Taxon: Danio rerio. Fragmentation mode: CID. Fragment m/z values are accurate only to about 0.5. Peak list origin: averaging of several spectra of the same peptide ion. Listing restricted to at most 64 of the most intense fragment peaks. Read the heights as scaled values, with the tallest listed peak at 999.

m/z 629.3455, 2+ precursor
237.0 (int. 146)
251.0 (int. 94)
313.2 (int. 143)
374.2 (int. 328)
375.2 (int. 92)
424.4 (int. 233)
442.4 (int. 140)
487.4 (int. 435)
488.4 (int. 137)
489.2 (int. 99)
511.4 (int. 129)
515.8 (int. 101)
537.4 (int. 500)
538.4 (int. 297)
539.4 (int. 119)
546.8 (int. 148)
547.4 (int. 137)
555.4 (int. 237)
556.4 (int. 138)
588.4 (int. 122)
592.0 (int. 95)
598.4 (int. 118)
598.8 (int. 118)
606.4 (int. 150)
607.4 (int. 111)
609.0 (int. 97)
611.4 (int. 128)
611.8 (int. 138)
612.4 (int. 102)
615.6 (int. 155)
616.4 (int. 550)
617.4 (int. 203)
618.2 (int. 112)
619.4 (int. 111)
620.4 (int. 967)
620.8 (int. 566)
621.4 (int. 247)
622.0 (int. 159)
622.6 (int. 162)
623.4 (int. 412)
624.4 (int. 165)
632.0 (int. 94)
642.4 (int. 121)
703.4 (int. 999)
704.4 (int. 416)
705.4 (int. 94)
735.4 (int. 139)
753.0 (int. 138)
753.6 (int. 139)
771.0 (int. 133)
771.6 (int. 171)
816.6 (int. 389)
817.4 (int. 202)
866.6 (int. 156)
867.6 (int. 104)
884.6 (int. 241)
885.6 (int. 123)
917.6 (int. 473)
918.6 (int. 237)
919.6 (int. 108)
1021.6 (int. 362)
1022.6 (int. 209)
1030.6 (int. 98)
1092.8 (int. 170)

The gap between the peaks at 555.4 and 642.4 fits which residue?
Observed 87.0, residue mass 87.0, matched to serine (S).

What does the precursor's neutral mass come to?
Evaluating 2 × (m/z − 1.00728) gives 1256.676 Da.

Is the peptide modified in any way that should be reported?
Negative.

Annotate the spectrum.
[(374.2, "y3"), (375.2, "y3 isotope"), (424.4, "b5-H2O"), (442.4, "b5"), (487.4, "y4"), (488.4, "y4 isotope"), (537.4, "b6-H2O"), (555.4, "b6"), (598.4, "y5-H2O"), (616.4, "y5"), (617.4, "y5 isotope"), (620.4, "precursor-H2O 2+"), (642.4, "b7"), (703.4, "y6"), (704.4, "y6 isotope"), (771.6, "b8"), (816.6, "y7"), (817.4, "y7 isotope"), (866.6, "b9-H2O"), (867.6, "b9-H2O isotope"), (884.6, "b9"), (885.6, "b9 isotope"), (917.6, "y8"), (918.6, "y8 isotope"), (1021.6, "b10"), (1022.6, "b10 isotope"), (1030.6, "y9"), (1092.8, "b11")]

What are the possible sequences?
GGLLTLSELHAF, near certain

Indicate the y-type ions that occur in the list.
y3, y4, y5, y6, y7, y8 and y9.

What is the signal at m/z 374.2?
That peak, m/z 374.2, is y3: the last 3 residues (HAF), charge 1+.